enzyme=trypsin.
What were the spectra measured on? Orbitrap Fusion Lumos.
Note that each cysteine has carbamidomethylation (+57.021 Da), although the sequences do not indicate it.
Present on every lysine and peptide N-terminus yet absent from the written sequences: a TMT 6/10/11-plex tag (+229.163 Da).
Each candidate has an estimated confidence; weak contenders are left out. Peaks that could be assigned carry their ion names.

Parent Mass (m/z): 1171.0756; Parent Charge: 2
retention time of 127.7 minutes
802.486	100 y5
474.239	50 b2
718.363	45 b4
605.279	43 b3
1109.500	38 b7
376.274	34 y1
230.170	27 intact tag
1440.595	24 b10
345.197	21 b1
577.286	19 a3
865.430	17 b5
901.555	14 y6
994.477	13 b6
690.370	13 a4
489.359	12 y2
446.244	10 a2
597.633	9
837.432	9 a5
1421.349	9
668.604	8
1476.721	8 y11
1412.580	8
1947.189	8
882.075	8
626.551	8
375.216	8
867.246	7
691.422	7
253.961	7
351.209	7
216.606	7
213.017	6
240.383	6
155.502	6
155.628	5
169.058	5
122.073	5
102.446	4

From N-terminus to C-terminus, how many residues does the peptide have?
It contains 16 residues.

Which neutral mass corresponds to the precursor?
2340.137 Da, which is the difference m/z − 1.00728 multiplied by 2.

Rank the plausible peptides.
DEMIFEDCGNVPSEIK
ID confidence: 0.99

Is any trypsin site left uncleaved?
None.